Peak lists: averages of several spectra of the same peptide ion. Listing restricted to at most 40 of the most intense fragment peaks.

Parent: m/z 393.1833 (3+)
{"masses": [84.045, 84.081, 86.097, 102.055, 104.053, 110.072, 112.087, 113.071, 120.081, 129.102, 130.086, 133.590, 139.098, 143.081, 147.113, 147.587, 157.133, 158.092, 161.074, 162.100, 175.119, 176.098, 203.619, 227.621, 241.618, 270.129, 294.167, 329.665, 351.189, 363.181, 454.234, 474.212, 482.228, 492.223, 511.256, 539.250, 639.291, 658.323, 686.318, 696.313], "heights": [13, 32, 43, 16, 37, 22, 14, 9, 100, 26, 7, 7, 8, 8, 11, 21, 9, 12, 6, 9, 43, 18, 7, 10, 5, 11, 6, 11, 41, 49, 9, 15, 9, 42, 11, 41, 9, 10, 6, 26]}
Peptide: RHGMGFEGMR (99%)
Modifications: none; Formula: C48H76N18O13S2; Calculated monoisotopic mass: 1176.5281 Da; Share of listed intensity explained: 74%; Backbone bonds with an ion: 7 of 9; Organism: Escherichia coli
Fragment annotation: 84.045 immonium E-H2O; 102.055 immonium E; 104.053 immonium M; 110.072 immonium H; 112.087 immonium R-NH3; 120.081 immonium F; 147.587 b2++; 158.092 y1-NH3+; 175.119 y1+; 176.098 b3++; 241.618 b4++; 270.129 b5++; 294.167 b2+; 351.189 b3+; 363.181 y3+; 454.234 a4+; 474.212 y4-H2O+; 482.228 b4+; 492.223 y4+; 511.256 a5+; 539.250 b5+; 639.291 y5+; 658.323 a6+; 686.318 b6+; 696.313 y6+

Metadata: The sample comes from Escherichia coli. The spectra were recorded with HCD fragmentation.